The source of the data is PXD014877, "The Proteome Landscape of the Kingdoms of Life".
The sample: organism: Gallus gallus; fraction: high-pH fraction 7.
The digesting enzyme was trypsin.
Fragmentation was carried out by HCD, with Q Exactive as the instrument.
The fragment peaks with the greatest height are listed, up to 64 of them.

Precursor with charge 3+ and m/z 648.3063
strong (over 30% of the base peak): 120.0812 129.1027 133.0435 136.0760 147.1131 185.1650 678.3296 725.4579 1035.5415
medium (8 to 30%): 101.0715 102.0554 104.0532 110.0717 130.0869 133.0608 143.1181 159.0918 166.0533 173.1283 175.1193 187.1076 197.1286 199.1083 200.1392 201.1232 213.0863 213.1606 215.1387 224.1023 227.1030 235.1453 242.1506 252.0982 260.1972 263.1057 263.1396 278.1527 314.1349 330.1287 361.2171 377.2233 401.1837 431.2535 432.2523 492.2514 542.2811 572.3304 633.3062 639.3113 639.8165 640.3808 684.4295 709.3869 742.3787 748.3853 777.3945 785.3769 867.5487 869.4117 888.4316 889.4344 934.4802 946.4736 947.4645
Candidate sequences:
  LVSAC(+57.02)YDGTAQVWDVMK: 0.90
Formula: C85H131N21O27S2; Calculated monoisotopic mass: 1941.8965 Da; Precursor error: +0.3 ppm; Share of listed intensity explained: 36%; Cleavages seen: 7 of 16; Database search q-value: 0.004; Taxon: Gallus gallus; Measured neutral mass: 1941.897 Da; Order not shown by the fragments: L1-V2, S3-Q11
Annotation: 101.07 (Q immonium), 104.05 (M immonium), 129.10 (y1-H2O), 130.09 (y1-NH3), 133.04 (C(cam) immonium), 136.08 (Y immonium), 147.11 (y1), 159.09 (W immonium), 185.17 (a2), 213.16 (b2), 278.15 (y2), 377.22 (y3), 401.18 (internal-VWD), 492.25 (y4), 678.33 (y5), 777.39 (y6), 888.43 (y7-NH3), 889.43 (y7-NH3 M+1)